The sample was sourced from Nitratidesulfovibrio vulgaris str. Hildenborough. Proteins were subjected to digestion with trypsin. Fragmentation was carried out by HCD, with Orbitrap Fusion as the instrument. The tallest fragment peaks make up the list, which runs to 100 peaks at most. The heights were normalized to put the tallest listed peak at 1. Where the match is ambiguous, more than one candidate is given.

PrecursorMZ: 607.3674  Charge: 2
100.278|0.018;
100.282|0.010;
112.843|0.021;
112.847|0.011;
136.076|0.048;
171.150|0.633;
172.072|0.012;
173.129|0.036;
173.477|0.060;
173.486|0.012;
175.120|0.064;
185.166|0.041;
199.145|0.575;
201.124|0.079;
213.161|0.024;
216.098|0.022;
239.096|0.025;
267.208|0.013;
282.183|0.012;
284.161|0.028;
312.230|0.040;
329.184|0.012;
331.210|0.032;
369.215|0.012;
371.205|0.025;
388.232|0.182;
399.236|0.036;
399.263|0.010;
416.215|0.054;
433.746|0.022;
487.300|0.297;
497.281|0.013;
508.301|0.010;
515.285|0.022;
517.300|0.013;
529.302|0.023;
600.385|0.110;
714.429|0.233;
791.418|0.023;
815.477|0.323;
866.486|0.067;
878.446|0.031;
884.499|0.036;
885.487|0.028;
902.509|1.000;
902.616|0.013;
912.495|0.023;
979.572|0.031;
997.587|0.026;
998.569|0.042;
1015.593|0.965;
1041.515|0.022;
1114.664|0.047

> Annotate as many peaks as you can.
175.12 -> y1, 331.21 -> y3, 388.23 -> y4, 487.30 -> y5, 600.39 -> y6, 714.43 -> y7, 815.48 -> y8, 902.51 -> y9, 1015.59 -> y10, 508.30 -> y10++, 1114.66 -> y11, 199.15 -> b2, 312.23 -> b3, 399.26 -> b4, 371.21 -> y4-NH3, 399.24 -> y8-H2O++, 884.50 -> y9-H2O, 885.49 -> y9-NH3, 997.59 -> y10-H2O, 998.57 -> y10-NH3, 171.15 -> a2, 173.13 -> internal IS-CO, 185.17 -> internal VI-CO, 201.12 -> internal IS, 213.16 -> internal VI, 216.10 -> internal TN, 329.18 -> internal TNI, 416.22 -> internal ISTN

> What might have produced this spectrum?
VVISTNIVGGVR
Probability: 99%
Not ruled out: none in contention

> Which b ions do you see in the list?
b2, b3 and b4.

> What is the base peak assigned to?
The peak at m/z 902.509 is the ion y9, which here means the last 9 residues (STNIVGGVR), charge 1+.

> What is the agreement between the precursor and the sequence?
The calculated m/z comes out at 607.3668, for an error of +1.0 ppm.